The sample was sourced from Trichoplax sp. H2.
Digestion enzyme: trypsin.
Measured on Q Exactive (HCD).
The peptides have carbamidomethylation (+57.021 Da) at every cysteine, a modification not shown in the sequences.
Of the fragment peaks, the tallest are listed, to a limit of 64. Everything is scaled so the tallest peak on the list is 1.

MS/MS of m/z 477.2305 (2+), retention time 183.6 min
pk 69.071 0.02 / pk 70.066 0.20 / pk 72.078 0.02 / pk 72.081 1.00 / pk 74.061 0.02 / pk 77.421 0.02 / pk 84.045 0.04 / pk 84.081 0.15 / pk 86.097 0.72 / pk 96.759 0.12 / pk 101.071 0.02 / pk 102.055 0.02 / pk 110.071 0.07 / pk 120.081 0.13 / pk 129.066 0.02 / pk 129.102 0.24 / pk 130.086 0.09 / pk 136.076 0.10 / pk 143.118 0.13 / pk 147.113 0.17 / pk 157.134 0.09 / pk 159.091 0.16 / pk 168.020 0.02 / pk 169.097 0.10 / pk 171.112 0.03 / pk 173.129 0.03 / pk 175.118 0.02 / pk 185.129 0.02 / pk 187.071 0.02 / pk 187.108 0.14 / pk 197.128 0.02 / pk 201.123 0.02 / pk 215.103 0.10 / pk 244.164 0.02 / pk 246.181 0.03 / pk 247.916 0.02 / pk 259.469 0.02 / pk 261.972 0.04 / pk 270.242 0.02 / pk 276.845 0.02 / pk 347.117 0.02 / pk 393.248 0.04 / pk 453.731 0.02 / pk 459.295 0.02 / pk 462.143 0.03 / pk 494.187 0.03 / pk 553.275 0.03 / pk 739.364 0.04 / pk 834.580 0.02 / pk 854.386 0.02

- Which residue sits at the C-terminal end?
  Lysine [K].

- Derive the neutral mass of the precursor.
  The value is 952.446 Da, the product of (m/z − 1.00728) and 2.

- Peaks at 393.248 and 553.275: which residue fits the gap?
  A gap of 160.027 fits cysteine (C) with carbamidomethylation, residue mass 160.031.

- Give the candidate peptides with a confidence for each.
  VDWCFVK
Certainty: 99%
Other contenders: -

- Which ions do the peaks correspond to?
  72.081,imm V
84.081,imm K-NH3
120.081,imm F
129.102,y(1)-H2O
130.086,y(1)-NH3
147.113,y(1)
159.091,imm W
187.108,a(2)
215.103,b(2)
246.181,y(2)
347.117,WC internal
393.248,y(3)
462.143,DWC internal
494.187,WCF internal
553.275,y(4)
739.364,y(5)
854.386,y(6)

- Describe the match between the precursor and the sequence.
  That is an error of -1.3 ppm, since the calculated m/z is 477.2311.

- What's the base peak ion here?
  Peak m/z 72.081 -> imm V: the immonium ion of valine.

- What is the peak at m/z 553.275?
  The ion at m/z 553.275 is y(4), corresponding to the last 4 residues (CFVK), charge 1+.

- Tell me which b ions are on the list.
  b2.